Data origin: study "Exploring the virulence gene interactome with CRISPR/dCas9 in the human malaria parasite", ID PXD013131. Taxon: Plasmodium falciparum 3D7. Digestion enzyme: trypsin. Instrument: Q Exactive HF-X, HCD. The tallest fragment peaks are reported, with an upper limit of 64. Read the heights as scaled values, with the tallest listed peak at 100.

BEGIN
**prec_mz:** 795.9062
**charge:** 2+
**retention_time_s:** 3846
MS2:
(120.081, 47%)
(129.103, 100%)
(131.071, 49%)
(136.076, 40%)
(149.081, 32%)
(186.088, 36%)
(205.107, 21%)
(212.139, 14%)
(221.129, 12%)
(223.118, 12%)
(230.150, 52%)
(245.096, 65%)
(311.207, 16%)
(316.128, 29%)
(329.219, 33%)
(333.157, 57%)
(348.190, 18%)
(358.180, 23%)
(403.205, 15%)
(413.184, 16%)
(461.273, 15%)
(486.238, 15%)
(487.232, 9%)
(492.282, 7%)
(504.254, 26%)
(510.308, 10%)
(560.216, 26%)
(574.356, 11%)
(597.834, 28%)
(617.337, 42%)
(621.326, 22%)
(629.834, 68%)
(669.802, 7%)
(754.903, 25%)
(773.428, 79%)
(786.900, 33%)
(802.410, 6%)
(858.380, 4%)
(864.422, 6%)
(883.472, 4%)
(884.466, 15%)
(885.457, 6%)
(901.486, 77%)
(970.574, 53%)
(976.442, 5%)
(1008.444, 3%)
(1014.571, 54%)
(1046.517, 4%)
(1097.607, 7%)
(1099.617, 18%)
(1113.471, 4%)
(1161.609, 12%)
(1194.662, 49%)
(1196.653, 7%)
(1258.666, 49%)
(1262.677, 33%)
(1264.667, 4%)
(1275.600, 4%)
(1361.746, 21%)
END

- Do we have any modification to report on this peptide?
  Yes. Reportable: oxidation on M5.

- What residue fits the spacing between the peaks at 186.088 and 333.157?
  The difference is 147.069, which corresponds to phenylalanine (F), residue mass 147.068.

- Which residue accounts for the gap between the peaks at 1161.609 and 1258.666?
  Subtraction gives 97.057, which matches the residue mass of proline (P) (97.053).

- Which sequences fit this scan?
  QGFPM(ox)IQGVLTNNR
Certainty: very strong

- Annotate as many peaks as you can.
  403.205 is y3 | 504.254 is y4 | 617.337 is y5 | 773.428 is y7 | 901.486 is y8 | 1014.571 is y9 | 1161.609 is y10 | 1258.666 is y11 | 629.834 is y11^2 | 186.088 is b2 | 333.157 is b3 | 486.238 is y4-H2O | 487.232 is y4-NH3 | 883.472 is y8-H2O | 884.466 is y8-NH3 | 1097.607 is y10-CH4SO | 1194.662 is y11-CH4SO | 597.834 is y11-CH4SO^2 | 621.326 is y11-NH3^2 | 316.128 is b3-NH3 | 413.184 is b4-NH3 | 560.216 is b5-NH3 | 858.380 is b8-NH3 | 786.900 is precursor-H2O^2 | 245.096 is internal PM(ox) | 358.180 is internal PM(ox)I | 120.081 is imm(F)
Probable second peptide in the scan: TKVYEPLWLIGSGK, charge 2, m/z 795.95; its peaks: 230.150 is b2 | 329.219 is b3 | 348.190 is y4 | 461.273 is y5 | 492.282 is b4 | 574.356 is y6 | 970.574 is y9 | 1099.617 is y10 | 1262.677 is y11 | 1361.746 is y12